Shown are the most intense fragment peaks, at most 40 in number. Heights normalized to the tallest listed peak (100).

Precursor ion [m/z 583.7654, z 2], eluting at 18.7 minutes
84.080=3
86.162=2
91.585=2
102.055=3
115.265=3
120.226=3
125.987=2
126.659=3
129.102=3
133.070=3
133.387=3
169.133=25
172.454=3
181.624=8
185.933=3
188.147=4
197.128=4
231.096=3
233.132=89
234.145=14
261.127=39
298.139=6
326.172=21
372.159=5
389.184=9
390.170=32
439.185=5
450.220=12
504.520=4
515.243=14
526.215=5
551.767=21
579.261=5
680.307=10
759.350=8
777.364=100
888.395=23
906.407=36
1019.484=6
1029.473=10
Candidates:
1. M[Oxidation]IEPTESESK: very high, 99%
Mods: oxidation on M1
Formula: C47H79N11O21S
Theoretical neutral mass: 1165.5173 Da
Precursor error: -0.9 ppm
Intensity explained: 81%
Backbone bonds with an ion: 7 of 9
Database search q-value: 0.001
Neutral mass: 1165.516 Da
Termini: one end was not made by the enzyme
Order not shown by the fragments: S7-E8, S9-K10
Peaks accounted for:
84.080=3 = K-NH3 immonium
86.162=2 = ?
91.585=2 = ?
102.055=3 = E immonium
115.265=3 = ?
120.226=3 = ?
125.987=2 = ?
126.659=3 = ?
129.102=3 = y1-H2O
133.070=3 = ?
133.387=3 = ?
169.133=25 = ?
172.454=3 = ?
181.624=8 = ?
185.933=3 = ?
188.147=4 = ?
197.128=4 = b2-CH4SO
231.096=3 = TE internal
233.132=89 = a2
234.145=14 = y2
261.127=39 = b2
298.139=6 = ?
326.172=21 = b3-CH4SO
372.159=5 = b3-H2O
389.184=9 = y7^2+
390.170=32 = b3
439.185=5 = ?
450.220=12 = y4
504.520=4 = ?
515.243=14 = ?
526.215=5 = ?
551.767=21 = precursor-CH4SO^2+
579.261=5 = y5
680.307=10 = y6
759.350=8 = y7-H2O
777.364=100 = y7
888.395=23 = y8-H2O
906.407=36 = y8
1019.484=6 = y9
1029.473=10 = ?

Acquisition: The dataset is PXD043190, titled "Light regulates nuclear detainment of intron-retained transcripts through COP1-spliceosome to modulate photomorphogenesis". The sample comes from Arabidopsis thaliana. Sample details: genotype: DCS1 overexpression (YFP tag); treatment: immunoprecipitation bait DCS1 (YFP tag). Proteins were digested with trypsin. Mass spectrometer Orbitrap Fusion, fragmentation HCD.